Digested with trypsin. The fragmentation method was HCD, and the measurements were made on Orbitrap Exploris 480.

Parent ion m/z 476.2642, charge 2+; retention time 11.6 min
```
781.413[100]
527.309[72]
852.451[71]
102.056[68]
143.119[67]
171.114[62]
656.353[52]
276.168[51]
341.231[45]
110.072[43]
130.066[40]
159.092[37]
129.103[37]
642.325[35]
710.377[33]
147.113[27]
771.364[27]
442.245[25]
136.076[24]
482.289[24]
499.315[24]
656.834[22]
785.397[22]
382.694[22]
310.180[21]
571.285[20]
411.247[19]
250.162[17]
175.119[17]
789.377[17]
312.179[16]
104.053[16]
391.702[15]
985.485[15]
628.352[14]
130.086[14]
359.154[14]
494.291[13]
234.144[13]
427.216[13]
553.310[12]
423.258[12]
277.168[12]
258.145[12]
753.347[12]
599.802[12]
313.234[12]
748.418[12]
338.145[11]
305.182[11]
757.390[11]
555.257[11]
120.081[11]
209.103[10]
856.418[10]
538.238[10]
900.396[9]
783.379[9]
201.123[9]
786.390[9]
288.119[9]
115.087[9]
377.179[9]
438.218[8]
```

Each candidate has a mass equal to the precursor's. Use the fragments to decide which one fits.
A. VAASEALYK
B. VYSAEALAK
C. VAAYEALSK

A
Matched b and y ions stand at 8 for A, 2 for B and 6 for C.

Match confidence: confident
Peak assignments: 147.113 -> y1 +K, 310.180 -> y2 +Y, 423.258 -> y3 +L, 312.179 -> y5^2 +EA, 710.377 -> y6 +S, 781.413 -> y7 +A, 852.451 -> y8 +A, 171.114 -> b2 +VA, 129.103 -> y1-H2O, 130.086 -> y1-NH3, 382.694 -> y7-NH3^2, 143.119 -> a2, 288.119 -> internal ASE, 102.056 -> imm(E), 136.076 -> imm(Y)
Probable co-eluting peptide: RIAWEEAEHASK [z=3] - 234.144 -> y2, 305.182 -> y3, 341.231 -> b3, 442.245 -> y4, 527.309 -> b4, 571.285 -> y5, 642.325 -> y6, 656.353 -> b5, 771.364 -> y7, 785.397 -> b6, 985.485 -> b8